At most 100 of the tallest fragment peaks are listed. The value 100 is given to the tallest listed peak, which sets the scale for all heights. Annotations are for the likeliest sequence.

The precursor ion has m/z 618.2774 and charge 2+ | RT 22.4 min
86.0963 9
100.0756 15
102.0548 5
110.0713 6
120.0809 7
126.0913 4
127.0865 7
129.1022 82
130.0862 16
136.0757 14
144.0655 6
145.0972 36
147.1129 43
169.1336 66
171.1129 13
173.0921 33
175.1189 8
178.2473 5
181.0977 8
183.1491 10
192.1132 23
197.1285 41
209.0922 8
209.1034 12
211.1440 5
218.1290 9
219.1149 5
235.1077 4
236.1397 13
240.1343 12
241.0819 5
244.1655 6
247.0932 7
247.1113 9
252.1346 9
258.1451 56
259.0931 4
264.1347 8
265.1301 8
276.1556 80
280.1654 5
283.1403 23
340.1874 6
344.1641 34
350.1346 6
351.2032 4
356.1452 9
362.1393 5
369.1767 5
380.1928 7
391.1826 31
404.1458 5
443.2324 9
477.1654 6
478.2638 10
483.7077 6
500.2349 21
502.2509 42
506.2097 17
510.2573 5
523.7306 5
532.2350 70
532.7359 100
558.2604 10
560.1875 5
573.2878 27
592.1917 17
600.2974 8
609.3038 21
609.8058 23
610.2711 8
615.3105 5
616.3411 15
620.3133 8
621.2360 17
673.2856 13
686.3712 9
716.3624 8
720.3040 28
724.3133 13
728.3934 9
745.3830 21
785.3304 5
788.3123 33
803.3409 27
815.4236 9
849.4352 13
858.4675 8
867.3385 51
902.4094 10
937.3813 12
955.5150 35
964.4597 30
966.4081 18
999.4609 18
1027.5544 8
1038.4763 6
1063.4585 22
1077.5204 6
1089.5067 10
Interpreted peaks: 147.11: y1+ +K; 276.16: y2+ +E; 391.18: y3+ +N[Deamidated]; 506.21: y4+ +D; 621.24: y5+ +D; 720.30: y6+ +V; 867.34: y7+ +M[Oxidation]; 966.41: y8+ +V; 483.71: y8++; 1063.46: y9+ +P; 532.24: y9++; 173.09: b2+ +AT; 615.31: b6+; 129.10: y1-H2O+; 130.09: y1-NH3+; 258.15: y2-H2O+; 803.34: y7-CH4SO+; 902.41: y8-CH4SO+; 999.46: y9-CH4SO+; 500.23: y9-CH4SO++; 252.13: b3-H2O+; 351.20: b4-H2O+; 145.10: a2+; 344.16: int PVM[Oxidation]; 362.14: int M[Oxidation]VD; 443.23: int PVM[Oxidation]V; 477.17: int M[Oxidation]VDD; 558.26: int PVM[Oxidation]VD; 673.29: int PVM[Oxidation]VDD; 102.05: imm. E
Leading candidate: ATPVM[Oxidation]VDDN[Deamidated]EK
How sure: secure
Formula: C50H82N12O22S | Calculated mass: 1234.5387 Da | Error: +1.2 ppm | Intensity explained: 45% | Measured neutral mass: 1234.540 Da | Residues the ladder does not order: A1-T2

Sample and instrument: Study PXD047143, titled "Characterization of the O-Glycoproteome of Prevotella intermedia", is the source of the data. organism=Prevotella intermedia ATCC 25611 = DSM 20706. Experimental condition: strain: ATCC 25611. The digestion used trypsin. Mass spectrometer: Orbitrap Fusion Lumos.